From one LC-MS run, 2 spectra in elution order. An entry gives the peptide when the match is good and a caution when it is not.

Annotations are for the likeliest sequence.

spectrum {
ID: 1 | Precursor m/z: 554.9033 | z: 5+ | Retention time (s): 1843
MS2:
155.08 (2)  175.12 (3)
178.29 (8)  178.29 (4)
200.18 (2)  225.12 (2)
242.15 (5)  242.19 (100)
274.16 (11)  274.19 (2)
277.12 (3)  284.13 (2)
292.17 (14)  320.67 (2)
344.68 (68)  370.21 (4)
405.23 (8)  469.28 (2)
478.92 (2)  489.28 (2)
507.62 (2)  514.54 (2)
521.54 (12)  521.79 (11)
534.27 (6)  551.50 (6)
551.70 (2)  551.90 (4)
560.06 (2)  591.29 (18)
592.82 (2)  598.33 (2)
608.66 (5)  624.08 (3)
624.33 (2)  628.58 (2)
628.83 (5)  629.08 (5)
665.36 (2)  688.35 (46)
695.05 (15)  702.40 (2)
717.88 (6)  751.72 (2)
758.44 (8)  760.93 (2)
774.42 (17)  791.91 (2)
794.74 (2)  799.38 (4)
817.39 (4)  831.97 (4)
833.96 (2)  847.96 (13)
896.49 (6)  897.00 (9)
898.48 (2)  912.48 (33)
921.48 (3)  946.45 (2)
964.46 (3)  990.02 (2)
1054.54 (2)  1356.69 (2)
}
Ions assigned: none made
Proposed peptide: no peptide assigned

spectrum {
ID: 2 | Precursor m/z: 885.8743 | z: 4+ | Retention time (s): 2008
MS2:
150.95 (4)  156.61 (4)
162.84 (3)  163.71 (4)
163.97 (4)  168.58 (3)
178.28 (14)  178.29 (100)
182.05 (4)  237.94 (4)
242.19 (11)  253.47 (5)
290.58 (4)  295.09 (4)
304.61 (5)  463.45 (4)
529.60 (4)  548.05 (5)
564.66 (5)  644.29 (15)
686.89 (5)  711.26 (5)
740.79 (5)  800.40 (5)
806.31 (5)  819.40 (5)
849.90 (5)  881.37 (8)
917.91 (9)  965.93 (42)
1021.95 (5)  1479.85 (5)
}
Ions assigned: none made
Proposed peptide: unknown

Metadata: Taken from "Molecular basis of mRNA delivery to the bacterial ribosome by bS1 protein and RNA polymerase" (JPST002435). Sample from Escherichia coli. Recorded for this sample: fraction: peptide SEC fraction 7. Proteins were cut into peptides with trypsin. Fragment spectra were generated by HCD and measured on Orbitrap Fusion Lumos.